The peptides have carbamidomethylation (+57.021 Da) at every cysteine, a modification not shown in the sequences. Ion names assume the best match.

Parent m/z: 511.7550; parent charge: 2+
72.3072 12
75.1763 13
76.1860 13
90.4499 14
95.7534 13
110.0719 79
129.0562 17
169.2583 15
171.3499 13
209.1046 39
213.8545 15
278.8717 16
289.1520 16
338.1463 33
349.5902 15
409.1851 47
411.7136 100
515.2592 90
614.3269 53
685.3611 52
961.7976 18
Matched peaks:
y4	515.2592
y5 +V	614.3269
y6 +A	685.3611
y7++ +H	411.7136
b3 +AEH	338.1463
b4 +A	409.1851
internal HA	209.1046
immonium H	110.0719
Interpretation: AEHAVPQDR
How sure: high, 99%
Molecular formula: C42H67N15O15
Monoisotopic mass: 1021.4941 Da
Backbone bonds with an ion: 4 of 8
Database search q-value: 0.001
Measured neutral mass: 1021.495 Da
Residues whose order the peaks leave open: A1-E2, P6-R9

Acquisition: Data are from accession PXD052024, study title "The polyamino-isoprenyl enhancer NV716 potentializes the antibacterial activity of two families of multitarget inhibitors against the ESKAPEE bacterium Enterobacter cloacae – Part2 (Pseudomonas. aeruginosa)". Sample from Pseudomonas aeruginosa BWHPSA046. Sample conditions: strain: PAO1; material: total cell lysate; extract: streptavidin enrichment of desthiobiotin-clicked proteins. Cleavage enzyme: trypsin. Data were collected on Q Exactive Plus. Multiply charged fragments may be listed at their singly charged m/z, since the data were charge-deconvoluted.